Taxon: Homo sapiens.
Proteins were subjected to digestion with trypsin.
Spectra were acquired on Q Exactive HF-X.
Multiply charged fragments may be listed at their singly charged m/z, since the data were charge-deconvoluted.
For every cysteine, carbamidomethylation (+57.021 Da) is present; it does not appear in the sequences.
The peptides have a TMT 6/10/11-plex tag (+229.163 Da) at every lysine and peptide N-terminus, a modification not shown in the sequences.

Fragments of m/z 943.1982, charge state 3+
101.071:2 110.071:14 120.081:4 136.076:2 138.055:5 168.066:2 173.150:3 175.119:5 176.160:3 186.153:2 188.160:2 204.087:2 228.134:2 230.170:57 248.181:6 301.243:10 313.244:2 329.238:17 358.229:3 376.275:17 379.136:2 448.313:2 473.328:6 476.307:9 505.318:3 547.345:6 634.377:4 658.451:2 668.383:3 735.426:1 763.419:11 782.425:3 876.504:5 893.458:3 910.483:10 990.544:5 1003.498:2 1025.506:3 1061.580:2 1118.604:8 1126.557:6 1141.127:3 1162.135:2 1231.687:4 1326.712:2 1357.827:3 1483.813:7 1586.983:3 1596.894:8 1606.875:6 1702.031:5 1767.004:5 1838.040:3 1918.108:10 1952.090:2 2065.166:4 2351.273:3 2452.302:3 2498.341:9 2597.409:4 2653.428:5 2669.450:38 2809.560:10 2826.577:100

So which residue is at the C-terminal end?
Lysine, symbol K.

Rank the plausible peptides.
#1 VFASELNAGIIKTDQNYEK: 99%

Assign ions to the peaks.
230.170 → tag ion
376.275 → y_1
329.238 → b_1
763.419 → b_5
301.243 → a_1
1918.108 → b_14
910.483 → y_5
476.307 → b_2
1118.604 → b_9
1596.894 → y_9
1483.813 → y_8
1126.557 → y_7
547.345 → b_3
1767.004 → y_11
876.504 → b_6
1702.031 → b_12
990.544 → b_7
1231.687 → b_10
2065.166 → y_14
120.081 → Imm-F
634.377 → b_4
1838.040 → y_12
1141.127 → y_16(2+)
505.318 → y_2
1025.506 → y_6
893.458 → y_5-NH3
668.383 → y_3
2452.302 → b_18
782.425 → y_4
136.076 → Imm-Y
1952.090 → y_13
1061.580 → b_8
1162.135 → b_17(2+)
101.071 → Imm-Q
448.313 → a_2
735.426 → a_5